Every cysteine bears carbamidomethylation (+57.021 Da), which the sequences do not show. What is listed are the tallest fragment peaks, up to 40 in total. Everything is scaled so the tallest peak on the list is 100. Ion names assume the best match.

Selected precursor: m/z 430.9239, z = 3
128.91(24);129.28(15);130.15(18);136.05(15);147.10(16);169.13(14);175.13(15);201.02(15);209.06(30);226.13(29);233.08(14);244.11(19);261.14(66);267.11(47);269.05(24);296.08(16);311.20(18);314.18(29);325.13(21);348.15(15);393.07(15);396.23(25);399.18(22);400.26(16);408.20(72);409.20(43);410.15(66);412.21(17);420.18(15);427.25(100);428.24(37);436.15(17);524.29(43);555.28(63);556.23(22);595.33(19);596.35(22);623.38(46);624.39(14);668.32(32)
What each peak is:
* 147.10 = y1
* 244.11 = y2-NH3
* 261.14 = y2
* 314.18 = b3
* 408.20 = y3
* 427.25 = b4
* 428.24 = b4+i
* 524.29 = b5
* 555.28 = y4
* 556.23 = y4+i
* 623.38 = b6
* 624.39 = b6+i
* 668.32 = y5
Candidate peptides:
- KANLPVIFFNK | 99%
Modified residues: none
Elemental formula: C63H99N15O14
Calculated mass: 1289.7496 Da
Cleavages seen: 8 of 10
From protein: D-galactose/methyl-galactoside binding periplasmic protein MglB (Tery_0801, Q117V6)
Organism: Trichodesmium erythraeum
Stretches of unproven order: K1-N3

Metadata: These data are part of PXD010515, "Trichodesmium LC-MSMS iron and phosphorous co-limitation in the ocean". The material is from Trichodesmium erythraeum IMS101. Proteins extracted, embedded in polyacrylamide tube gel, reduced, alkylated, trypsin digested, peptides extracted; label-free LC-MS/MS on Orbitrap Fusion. The sample: strain: IMS101. Protease for the digest: trypsin. The mass spectrometer was Orbitrap Fusion. The fragment scans are low resolution (about ±0.5 m/z).